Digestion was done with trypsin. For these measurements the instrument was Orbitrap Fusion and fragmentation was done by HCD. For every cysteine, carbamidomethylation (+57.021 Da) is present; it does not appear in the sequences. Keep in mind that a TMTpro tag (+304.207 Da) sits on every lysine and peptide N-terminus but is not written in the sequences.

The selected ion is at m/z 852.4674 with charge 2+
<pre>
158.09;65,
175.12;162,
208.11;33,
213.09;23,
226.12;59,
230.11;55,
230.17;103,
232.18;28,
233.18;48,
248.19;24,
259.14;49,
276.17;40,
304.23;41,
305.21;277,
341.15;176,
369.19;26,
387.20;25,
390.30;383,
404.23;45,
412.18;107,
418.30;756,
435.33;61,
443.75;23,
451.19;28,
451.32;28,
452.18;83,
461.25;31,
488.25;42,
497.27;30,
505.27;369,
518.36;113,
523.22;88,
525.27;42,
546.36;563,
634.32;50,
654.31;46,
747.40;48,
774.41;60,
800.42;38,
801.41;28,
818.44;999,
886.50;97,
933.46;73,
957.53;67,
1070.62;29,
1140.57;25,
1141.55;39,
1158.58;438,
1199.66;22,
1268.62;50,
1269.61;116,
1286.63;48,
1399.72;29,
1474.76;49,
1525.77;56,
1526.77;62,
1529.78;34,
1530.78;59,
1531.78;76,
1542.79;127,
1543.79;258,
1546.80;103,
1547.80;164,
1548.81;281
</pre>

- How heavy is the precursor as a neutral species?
  That works out to 1702.920 Da: (m/z − 1.00728) × 2.

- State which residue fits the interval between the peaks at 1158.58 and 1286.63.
  The two peaks differ by 128.05; this matches glutamine (Q), residue mass 128.06.

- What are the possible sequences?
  {"LQPQDALETQTR": "secure, 99%"}

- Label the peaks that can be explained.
  818.44 y7, 418.30 b1, 546.36 b2, 1158.58 y10, 390.30 a1, 505.27 y4, 305.21 intact tag, 341.15 int(PQD), 175.12 y1, 1269.61 y11-NH3, 518.36 a2, 412.18 int(PQDA), 886.50 b5, 933.46 y8, 957.53 b6, 158.09 y1-NH3, 226.12 int(QP), 230.11 int(TQ), 1268.62 y11-H2O, 634.32 y5, 259.14 y2-NH3, 747.40 y6, 1286.63 y11, 654.31 int(PQDALE), 404.23 y3, 488.25 y4-NH3, 525.27 int(PQDAL), 276.17 y2, 1141.55 y10-NH3, 800.42 y7-H2O, 1070.62 b7, 801.41 y7-NH3, 1140.57 y10-H2O, 387.20 y3-NH3, 1199.66 b8